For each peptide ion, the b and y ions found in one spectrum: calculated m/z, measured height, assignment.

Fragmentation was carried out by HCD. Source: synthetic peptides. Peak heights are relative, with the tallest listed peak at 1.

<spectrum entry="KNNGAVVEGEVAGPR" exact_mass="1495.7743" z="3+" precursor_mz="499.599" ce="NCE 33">
<mzs>175.119 243.145 250.153 272.172 292.661 329.193 400.230 406.717 414.210 435.227 485.247 499.299 549.283 584.315 613.312 628.341 683.383 685.363 812.426 814.405 869.448 913.474 998.490 1097.559</mzs>
<intensities>0.120 0.020 0.040 0.070 0.010 0.610 1.000 0.030 0.050 0.030 0.310 0.810 0.030 0.930 0.020 0.160 0.400 0.930 0.100 0.600 0.120 0.080 0.240 0.020</intensities>
<annotation>"y1" "b2" "y5^2" "y2" "b6^2" "y3" "y4" "b8^2" "b4" "b9^2" "b5" "y5" "b11^2" "b6" "b13^2" "y6" "b7" "y7" "b8" "y8" "b9" "y9" "b10" "b11"</annotation>
</spectrum>

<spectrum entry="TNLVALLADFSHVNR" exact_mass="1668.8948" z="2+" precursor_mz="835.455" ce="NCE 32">
<mzs>175.119 216.098 289.162 329.182 388.230 428.250 473.230 499.287 525.289 529.773 586.315 612.372 621.833 671.367 725.456 727.909 759.390 796.493 874.417 945.454 1058.538 1171.622 1242.659 1341.727 1381.747 1454.811 1495.790</mzs>
<intensities>0.100 0.920 0.110 1.000 0.060 0.210 0.020 0.250 0.110 0.040 0.040 0.140 0.060 0.080 0.070 0.040 0.400 0.020 0.400 0.940 0.740 0.490 0.840 0.240 0.020 0.030 0.020</intensities>
<annotation>"y1" "b2" "y2" "b3" "y3" "b4" "y8^2" "b5" "y4" "y9^2" "y10^2" "b6" "y11^2" "y12^2" "b7" "y13^2" "y6" "b8" "y7" "y8" "y9" "y10" "y11" "y12" "b13" "y13" "b14"</annotation>
</spectrum>

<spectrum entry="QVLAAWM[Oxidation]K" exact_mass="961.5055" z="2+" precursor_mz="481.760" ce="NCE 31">
<mzs>147.113 228.134 276.136 294.148 311.655 341.218 368.197 480.228 551.265 622.302 735.386 816.407 834.454</mzs>
<intensities>0.230 0.330 0.120 0.640 0.020 0.090 0.070 0.550 0.890 1.000 0.920 0.020 0.050</intensities>
<annotation>"y1" "b2" "y4^2" "y2" "y5^2" "b3" "y6^2" "y3" "y4" "y5" "y6" "b7" "y7"</annotation>
</spectrum>

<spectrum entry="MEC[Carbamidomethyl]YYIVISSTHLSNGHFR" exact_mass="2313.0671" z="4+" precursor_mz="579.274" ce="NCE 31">
<mzs>175.119 261.090 322.187 414.871 421.121 484.246 516.268 534.770 578.286 584.184 621.802 630.311 678.344 685.335 717.343 727.879 747.248 784.421 830.427 860.332 865.952 967.486 1155.565 1242.597</mzs>
<intensities>0.110 0.080 0.040 0.030 0.170 0.310 0.040 0.080 0.210 0.130 1.000 0.100 0.990 0.110 0.410 0.620 0.280 0.210 0.290 0.190 0.150 0.120 0.030 0.040</intensities>
<annotation>"y1" "b2" "y2" "y11^3" "b3" "y8^2" "y4" "y9^2" "y10^2" "b4" "y11^2" "y5" "y12^2" "y17^3" "y6" "y13^2" "b5" "y14^2" "y7" "b6" "y15^2" "y8" "y10" "y11"</annotation>
</spectrum>

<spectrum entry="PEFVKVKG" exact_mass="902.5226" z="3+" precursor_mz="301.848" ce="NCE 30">
<mzs>204.134 216.152 227.103 265.687 301.171 303.203 339.221 350.705 374.171 403.742 431.298 473.239 530.366 601.334 677.434</mzs>
<intensities>0.580 0.020 1.000 0.040 0.010 0.290 0.070 0.050 0.470 0.020 0.240 0.070 0.120 0.020 0.010</intensities>
<annotation>"y2" "y4^2" "b2" "y5^2" "b5^2" "y3" "y6^2" "b6^2" "b3" "y7^2" "y4" "b4" "y5" "b5" "y6"</annotation>
</spectrum>

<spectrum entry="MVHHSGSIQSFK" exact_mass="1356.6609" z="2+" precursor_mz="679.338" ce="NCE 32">
<mzs>147.113 231.116 294.181 368.175 368.663 381.213 425.205 489.235 495.754 505.234 509.272 532.751 564.283 592.266 613.817 622.356 649.287 709.388 736.320 766.409 849.404 853.441 977.462 990.500 1064.494 1127.559 1211.563</mzs>
<intensities>0.310 0.034 0.241 0.919 0.023 0.322 0.023 0.149 0.448 0.149 0.149 0.080 1.000 0.115 0.103 0.034 0.034 0.034 0.092 0.264 0.092 0.885 0.115 0.862 0.057 0.115 0.023</intensities>
<annotation>"y1" "b2" "y2" "b3" "b7^2" "y3" "b8^2" "b9^2" "y9^2" "b4" "y4" "b10^2" "y10^2" "b5" "y11^2" "y5" "b6" "y6" "b7" "y7" "b8" "y8" "b9" "y9" "b10" "y10" "b11"</annotation>
</spectrum>